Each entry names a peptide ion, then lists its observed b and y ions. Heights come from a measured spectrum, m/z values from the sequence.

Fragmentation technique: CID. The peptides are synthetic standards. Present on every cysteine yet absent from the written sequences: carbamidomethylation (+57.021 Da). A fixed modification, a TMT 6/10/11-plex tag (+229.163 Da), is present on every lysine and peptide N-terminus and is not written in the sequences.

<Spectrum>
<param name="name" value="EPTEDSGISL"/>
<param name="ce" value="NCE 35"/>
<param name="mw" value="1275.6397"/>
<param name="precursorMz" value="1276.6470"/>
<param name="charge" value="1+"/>
<masses>359.213 456.266 557.313 686.356 801.383 888.415 918.441 945.436 1058.520 1145.552</masses>
<heights>3 1 3 16 100 15 20 40 86 36</heights>
<label>"b1" "b2" "b3" "b4" "b5" "b6" "y9" "b7" "b8" "b9"</label>
</Spectrum>

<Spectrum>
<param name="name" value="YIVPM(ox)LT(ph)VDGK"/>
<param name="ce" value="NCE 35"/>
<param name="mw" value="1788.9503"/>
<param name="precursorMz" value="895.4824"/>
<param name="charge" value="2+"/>
<masses>376.276 393.234 414.707 433.297 471.249 506.318 544.767 548.324 593.293 605.386 642.827 647.393 699.369 702.439 828.407 849.474 941.491 962.558 1088.526 1143.572 1185.579 1242.641 1284.647 1357.668 1397.731 1414.689</masses>
<heights>50 23 4 61 2 43 7 16 6 100 4 25 5 7 22 34 8 3 17 2 45 5 9 23 12 9</heights>
<label>"y1" "b1" "y5(2+)" "y2" "y6(2+)" "b2" "y7(2+)" "y3" "y8(2+)" "b3" "y9(2+)" "y4" "y10(2+)" "b4" "y5" "b5" "y6" "b6" "y7" "b7" "y8" "b8" "y9" "b9" "y10" "b10"</label>
</Spectrum>

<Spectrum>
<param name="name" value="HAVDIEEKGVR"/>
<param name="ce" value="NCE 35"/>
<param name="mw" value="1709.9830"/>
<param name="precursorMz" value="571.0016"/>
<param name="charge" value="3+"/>
<masses>175.119 326.684 331.209 344.737 367.229 409.258 438.266 447.748 473.780 530.322 537.335 587.835 637.369 652.362 672.888 688.467 690.898 719.409 768.943 894.488 1023.531</masses>
<heights>3 2 1 10 4 13 3 2 2 100 4 2 3 37 6 1 3 5 16 3 2</heights>
<label>"y1" "b4(2+)" "y3" "y4(2+)" "b1" "y5(2+)" "b2" "b6(2+)" "y6(2+)" "y7(2+)" "b3" "y8(2+)" "y9(2+)" "b4" "y10(2+)" "y4" "b8(2+)" "b9(2+)" "b10(2+)" "b6" "b7"</label>
</Spectrum>

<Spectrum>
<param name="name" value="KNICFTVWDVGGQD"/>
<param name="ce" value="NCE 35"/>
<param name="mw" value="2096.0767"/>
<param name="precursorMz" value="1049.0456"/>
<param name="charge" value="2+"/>
<masses>475.215 587.428 590.242 661.389 701.471 754.428 776.321 811.942 814.555 861.476 889.987 918.498 974.586 982.527 1121.654 1222.702 1321.770 1507.850 1622.876 1721.945</masses>
<heights>2 2 2 19 2 5 5 100 4 16 14 6 3 20 5 7 15 6 5 1</heights>
<label>"y5" "b1" "y6" "b7(2+)" "b2" "b8(2+)" "y7" "b9(2+)" "b3" "b10(2+)" "b11(2+)" "b12(2+)" "b4" "b13(2+)" "b5" "b6" "b7" "b8" "b9" "b10"</label>
</Spectrum>

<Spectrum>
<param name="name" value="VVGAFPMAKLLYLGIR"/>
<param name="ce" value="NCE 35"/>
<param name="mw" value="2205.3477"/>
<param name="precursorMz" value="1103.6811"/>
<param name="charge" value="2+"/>
<masses>329.239 345.224 428.307 458.309 485.328 556.366 621.372 680.415 703.434 703.941 734.456 736.957 752.468 793.499 800.487 826.002 847.540 861.521 875.031 890.031 931.527 939.565 960.083 1002.564 1016.625 1204.798 1275.835 1359.822 1406.875 1472.906 1503.928 1585.990 1650.997 1722.034 1749.054 1779.055 1862.138 1878.124 1919.159</masses>
<heights>12 2 12 3 19 41 7 5 40 12 9 2 14 9 4 5 16 10 19 13 14 29 13 14 15 9 6 8 4 3 100 5 26 11 6 35 6 38 2</heights>
<label>"b1" "y3" "b2" "y4" "b3" "b4" "y5" "b9(2+)" "b5" "y10(2+)" "y6" "b10(2+)" "y11(2+)" "b11(2+)" "b6" "y12(2+)" "y7" "y13(2+)" "b12(2+)" "y14(2+)" "b7" "y15(2+)" "b14(2+)" "b8" "b15(2+)" "y8" "y9" "b9" "y10" "b10" "y11" "b11" "y12" "y13" "b12" "y14" "b13" "y15" "b14"</label>
</Spectrum>